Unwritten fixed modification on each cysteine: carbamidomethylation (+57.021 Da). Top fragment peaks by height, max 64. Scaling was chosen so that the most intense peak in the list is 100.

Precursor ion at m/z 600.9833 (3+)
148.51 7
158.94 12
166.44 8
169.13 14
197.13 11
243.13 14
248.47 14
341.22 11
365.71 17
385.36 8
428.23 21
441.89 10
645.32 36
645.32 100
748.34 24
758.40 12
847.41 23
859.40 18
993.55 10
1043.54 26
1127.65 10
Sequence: RVHHDIPVVIEDSER
Est. probability: 90%
Mods: none; Calculated monoisotopic mass: 1799.9278 Da; Error: +0.1 ppm; Matched intensity: 61%; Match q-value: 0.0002; Protein: RNA exonuclease 4 (CELE_Y17G7B.12, Q9XXI3); Position in protein: 82-96
Fragment annotation: b5+ (645.32), y9+ (1043.54), y6+ (748.34), y7+ (847.41), b7++ (428.23), internal-PV-CO (169.13), internal-IE (243.13), b6+ (758.40), internal-PV (197.13)

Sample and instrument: Derived from Caenorhabditis elegans. Sample details: material: whole worm lysate, RNA bait pulldown; time: gravid adult; medium: NGM plates with E. coli HB101. Protease used: trypsin. Data acquired on Q Exactive. Fragments with a clear isotope pattern were recalculated as singly charged ions.